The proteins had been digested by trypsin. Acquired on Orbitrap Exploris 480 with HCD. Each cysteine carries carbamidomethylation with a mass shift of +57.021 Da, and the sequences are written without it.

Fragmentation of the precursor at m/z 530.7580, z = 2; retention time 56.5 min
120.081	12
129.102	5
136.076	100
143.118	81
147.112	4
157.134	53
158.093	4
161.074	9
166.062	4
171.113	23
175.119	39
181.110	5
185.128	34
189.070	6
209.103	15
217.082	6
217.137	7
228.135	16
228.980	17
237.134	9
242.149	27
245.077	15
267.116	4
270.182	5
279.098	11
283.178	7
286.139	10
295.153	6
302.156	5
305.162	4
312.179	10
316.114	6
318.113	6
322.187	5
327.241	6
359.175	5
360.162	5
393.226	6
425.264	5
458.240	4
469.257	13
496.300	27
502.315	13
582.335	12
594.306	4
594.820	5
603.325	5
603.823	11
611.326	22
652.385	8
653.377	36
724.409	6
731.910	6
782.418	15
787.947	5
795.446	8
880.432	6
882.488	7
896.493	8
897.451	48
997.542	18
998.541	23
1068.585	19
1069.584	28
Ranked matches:
1) YDEALFFR (99%)
Modified residues: none
Theoretical neutral mass: 1059.5025 Da
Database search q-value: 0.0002
Neutral mass: 1059.501 Da
Order taken from the database: none
Labelled peaks: 136.076 = imm Y; 897.451 = y7; 175.119 = y1; 653.377 = y5; 782.418 = y6; 469.257 = y3; 582.335 = y4; 120.081 = imm F; 279.098 = b2; 316.114 = internal DEA; 322.187 = y2; 305.162 = y2-NH3; 158.093 = y1-NH3
Likely co-fragmented peptide: LAGIGMIGVVHATTAIDAIHR (4+, m/z 529.80): 185.128 = b2; 242.149 = b3; 312.179 = y2; 425.264 = y3; 496.300 = y4; 611.326 = y5; 724.409 = y6; 795.446 = y7; 896.493 = y8; 997.542 = y9; 1068.585 = y10